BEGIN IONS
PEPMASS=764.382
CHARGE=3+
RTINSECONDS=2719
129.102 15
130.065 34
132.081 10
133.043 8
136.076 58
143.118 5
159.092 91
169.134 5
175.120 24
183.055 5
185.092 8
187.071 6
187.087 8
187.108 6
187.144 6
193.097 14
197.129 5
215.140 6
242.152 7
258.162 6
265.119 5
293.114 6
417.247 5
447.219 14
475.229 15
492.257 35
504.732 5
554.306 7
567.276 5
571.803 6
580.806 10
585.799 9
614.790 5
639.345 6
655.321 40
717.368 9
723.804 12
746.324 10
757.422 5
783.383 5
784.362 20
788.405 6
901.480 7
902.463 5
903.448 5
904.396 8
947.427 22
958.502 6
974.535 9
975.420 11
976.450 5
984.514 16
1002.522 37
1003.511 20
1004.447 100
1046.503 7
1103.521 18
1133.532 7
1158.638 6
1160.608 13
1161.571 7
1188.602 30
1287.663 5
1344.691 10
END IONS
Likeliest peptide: VSSVRVQ(+0.98)SGTWVGYQ(+0.98)YPGYR
Confidence: 95%
PTMs: deamidation on Q7 and deamidation on Q15
Molecular formula: C104H151N27O32
Monoisotopic mass: 2290.1018 Da
Share of listed intensity explained: 62%
Backbone bonds with an ion: 11 of 19
Protein match: Beta-crystallin B2 (CRYBB2, P43320)
Protein's organism: Homo sapiens
Annotation: 1004.447 (y8); 159.092 (imm(W)); 136.076 (imm(Y)); 655.321 (y5); 1002.522 (b10); 492.257 (y4); 1188.602 (b11); 175.120 (y1); 947.427 (y7); 784.362 (y6); 1103.521 (y9); 984.514 (b10-H2O); 475.229 (y4-NH3); 1160.608 (a11); 1344.691 (b13); 585.799 (b11-H2O++); 901.480 (b9); 293.114 (int YQ(+0.98)); 187.108 (b2); 757.422 (b7); 1287.663 (b12); 265.119 (int YQ(+0.98)-CO)

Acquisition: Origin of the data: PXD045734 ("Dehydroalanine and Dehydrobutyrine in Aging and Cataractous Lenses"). The sample material stems from Homo sapiens. Sample details: material: lens fiber cells; extract: urea-insoluble fraction; lens region: outer nucleus. The proteins underwent trypsin digestion. Note that the data were acquired on Q Exactive with HCD fragmentation.